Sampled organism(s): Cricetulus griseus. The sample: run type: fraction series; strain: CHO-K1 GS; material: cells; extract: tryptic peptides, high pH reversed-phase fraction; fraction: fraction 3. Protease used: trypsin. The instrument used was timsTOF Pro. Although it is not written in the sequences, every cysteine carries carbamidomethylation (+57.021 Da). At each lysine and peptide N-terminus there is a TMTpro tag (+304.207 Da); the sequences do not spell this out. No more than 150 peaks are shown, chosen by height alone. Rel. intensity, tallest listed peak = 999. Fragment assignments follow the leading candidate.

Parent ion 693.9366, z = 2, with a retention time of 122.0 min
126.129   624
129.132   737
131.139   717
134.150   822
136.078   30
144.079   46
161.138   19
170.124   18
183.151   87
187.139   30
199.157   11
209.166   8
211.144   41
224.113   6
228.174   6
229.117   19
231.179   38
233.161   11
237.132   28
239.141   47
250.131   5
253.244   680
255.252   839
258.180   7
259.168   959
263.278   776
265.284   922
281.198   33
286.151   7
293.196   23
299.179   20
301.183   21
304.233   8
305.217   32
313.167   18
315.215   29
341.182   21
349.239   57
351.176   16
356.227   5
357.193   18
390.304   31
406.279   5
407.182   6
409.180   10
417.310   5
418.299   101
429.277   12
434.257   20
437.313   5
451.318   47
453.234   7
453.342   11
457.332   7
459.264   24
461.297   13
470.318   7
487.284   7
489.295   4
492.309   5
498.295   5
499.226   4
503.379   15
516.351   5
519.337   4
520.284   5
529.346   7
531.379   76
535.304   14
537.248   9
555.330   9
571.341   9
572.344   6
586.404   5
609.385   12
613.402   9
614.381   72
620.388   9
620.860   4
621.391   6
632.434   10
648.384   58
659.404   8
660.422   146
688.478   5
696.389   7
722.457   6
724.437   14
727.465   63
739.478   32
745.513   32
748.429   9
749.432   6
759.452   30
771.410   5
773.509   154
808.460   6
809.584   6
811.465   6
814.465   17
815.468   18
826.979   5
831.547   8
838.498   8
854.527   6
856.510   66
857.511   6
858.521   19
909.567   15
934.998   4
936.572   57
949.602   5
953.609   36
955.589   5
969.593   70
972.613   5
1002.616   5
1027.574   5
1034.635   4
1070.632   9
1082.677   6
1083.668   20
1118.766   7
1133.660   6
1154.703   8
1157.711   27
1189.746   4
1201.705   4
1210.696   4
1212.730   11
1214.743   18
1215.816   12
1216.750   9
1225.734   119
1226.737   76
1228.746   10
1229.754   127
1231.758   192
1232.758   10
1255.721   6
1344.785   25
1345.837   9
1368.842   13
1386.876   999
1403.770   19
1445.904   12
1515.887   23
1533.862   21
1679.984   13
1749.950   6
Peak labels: 126.129 reporter, 129.132 reporter, 131.139 reporter, 134.150 reporter, 286.151 y2-NH3, 434.257 b1, 529.346 y4, 535.304 b2, 620.388 a3, 621.391 a3 isotope, 648.384 b3, 722.457 y6-NH3, 739.478 y6, 858.521 b5, 936.572 y8-NH3, 953.609 y8
Putative peptide: ETLPLLLQR, fairly confident, 90%
Theoretical neutral mass: 1385.8567 Da | Precursor mass error: +1.4 ppm | Share of listed intensity explained: 28% | Bonds covered: 4 of 8 | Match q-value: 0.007 | Precursor neutral mass: 1385.859 Da | Residues whose order the peaks leave open: P4-L5, L6-R9